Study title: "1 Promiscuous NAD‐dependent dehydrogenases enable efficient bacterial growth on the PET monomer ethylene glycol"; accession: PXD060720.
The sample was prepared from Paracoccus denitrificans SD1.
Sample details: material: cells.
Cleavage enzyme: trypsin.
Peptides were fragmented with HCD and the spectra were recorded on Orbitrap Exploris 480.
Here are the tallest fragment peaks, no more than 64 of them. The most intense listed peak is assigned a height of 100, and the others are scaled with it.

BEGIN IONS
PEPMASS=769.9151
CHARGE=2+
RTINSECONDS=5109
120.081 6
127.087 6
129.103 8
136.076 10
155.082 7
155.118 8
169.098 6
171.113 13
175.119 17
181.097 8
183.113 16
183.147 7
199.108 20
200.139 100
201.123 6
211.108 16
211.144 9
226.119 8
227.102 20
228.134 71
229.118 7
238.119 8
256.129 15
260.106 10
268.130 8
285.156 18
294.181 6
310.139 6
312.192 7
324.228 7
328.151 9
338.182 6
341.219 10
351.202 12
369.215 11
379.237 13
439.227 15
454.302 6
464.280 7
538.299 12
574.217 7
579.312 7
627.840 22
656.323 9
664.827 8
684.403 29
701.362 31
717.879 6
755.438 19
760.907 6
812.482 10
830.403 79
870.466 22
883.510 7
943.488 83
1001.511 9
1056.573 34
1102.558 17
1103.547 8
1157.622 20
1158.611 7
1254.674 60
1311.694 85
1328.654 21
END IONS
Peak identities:
m/z 127.087: int(GP-28)
m/z 136.076: Y immonium
m/z 155.082: int(GP)
m/z 171.113: int(LG)
m/z 175.119: y1
m/z 181.097: int(PT-18)
m/z 183.113: int(VT-18)
m/z 199.108: int(PT)
m/z 200.139: a2
m/z 201.123: int(VT)
m/z 211.108: b2-17
m/z 228.134: b2
m/z 238.119: int(GPT-18)
m/z 256.129: int(GPT)
m/z 268.130: b3-17
m/z 285.156: b3
m/z 294.181: int(PTL-18)
m/z 312.192: int(PTL)
m/z 338.182: y2
m/z 369.215: int(LGPT)
m/z 439.227: y3
m/z 538.299: y4
m/z 579.312: y9^2
m/z 627.840: y10^2
m/z 701.362: y5
m/z 760.907: precursor-18^2
m/z 830.403: y6
m/z 943.488: y7
m/z 1056.573: y8
m/z 1157.622: y9
m/z 1254.674: y10
m/z 1311.694: y11
Peptide call: NLGPTLIEYVTYR
How sure: confident
Could also be: n/a
PTMs: none | Chemical formula: C71H111N17O21 | Calculated mass: 1537.8140 Da | Intensity explained: 71% | Backbone bonds with an ion: 11 of 12 | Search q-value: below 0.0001 | Residues the ladder does not order: N1-L2